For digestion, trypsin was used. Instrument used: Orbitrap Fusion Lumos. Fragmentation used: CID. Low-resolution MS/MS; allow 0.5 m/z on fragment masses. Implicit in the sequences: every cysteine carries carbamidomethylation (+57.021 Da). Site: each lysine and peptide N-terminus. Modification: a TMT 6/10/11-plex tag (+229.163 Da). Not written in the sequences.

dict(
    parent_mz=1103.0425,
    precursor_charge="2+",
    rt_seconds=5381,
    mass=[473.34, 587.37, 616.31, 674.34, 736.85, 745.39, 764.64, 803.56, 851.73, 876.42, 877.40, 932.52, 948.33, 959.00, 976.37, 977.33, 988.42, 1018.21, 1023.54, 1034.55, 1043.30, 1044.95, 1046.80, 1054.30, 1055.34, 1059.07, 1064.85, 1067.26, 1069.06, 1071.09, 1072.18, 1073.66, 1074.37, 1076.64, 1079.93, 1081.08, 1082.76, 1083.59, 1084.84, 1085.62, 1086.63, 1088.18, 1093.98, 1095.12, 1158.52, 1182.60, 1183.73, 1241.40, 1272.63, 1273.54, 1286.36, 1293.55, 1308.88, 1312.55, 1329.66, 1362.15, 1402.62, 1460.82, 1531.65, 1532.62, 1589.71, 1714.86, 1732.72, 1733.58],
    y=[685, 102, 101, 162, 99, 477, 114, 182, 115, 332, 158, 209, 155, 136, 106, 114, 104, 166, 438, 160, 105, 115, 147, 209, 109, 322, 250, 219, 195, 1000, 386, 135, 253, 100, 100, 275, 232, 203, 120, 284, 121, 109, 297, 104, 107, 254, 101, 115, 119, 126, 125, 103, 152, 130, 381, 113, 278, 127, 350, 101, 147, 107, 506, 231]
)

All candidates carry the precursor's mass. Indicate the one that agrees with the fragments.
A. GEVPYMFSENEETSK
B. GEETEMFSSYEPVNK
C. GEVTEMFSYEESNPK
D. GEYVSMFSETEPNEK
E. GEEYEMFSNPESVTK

It's C: GEVTEMFSYEESNPK.

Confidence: 99%
Fragment matches:
473.34	y2
1732.72	b13
745.39	b5
1023.54	b7
1329.66	y9
1531.65	b11
876.42	b6
1093.98	precursor-H2O 2+
1402.62	b10
1182.60	y8
1733.58	b13 M+1
932.52	y6
803.56	y5
674.34	y4
877.40	b6 M+1
1589.71	y11
1460.82	y10
1273.54	b9
587.37	y3
1183.73	y8 M+1
1532.62	b11 M+1
616.31	b4